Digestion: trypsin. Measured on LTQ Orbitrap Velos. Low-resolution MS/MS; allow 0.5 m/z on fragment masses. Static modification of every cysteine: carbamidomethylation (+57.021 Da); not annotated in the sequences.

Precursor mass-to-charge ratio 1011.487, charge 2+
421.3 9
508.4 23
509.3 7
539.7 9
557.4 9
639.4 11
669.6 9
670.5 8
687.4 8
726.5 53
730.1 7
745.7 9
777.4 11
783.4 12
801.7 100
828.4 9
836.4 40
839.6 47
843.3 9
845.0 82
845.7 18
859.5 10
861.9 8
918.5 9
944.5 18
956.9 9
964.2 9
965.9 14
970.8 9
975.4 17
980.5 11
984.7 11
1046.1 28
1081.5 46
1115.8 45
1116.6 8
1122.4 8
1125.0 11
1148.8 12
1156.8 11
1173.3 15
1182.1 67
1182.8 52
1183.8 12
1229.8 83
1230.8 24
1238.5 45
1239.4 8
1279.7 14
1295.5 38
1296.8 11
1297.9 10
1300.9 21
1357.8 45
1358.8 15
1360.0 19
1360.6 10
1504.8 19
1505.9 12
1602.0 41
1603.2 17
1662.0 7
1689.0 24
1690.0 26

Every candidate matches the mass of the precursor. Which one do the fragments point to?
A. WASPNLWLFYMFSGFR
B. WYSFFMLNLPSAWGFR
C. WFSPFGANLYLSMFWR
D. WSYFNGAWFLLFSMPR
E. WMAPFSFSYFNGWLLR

C

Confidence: 99%
Assigned peaks:
b3 421.3
y3 508.4
y3 iso1 509.3
y4 639.4
y5 726.5
y13²⁺ 801.7
y6 839.6
y14²⁺ 845.0
y15²⁺ 918.5
y8 1115.8
y8 iso1 1116.6
y9 1229.8
y9 iso1 1230.8
b11-NH3 1279.7
y10 1300.9
y11 1357.8
y11 iso1 1358.8
y12 1504.8
y12 iso1 1505.9
y13 1602.0
b14 1662.0
y14 1689.0
y14 iso1 1690.0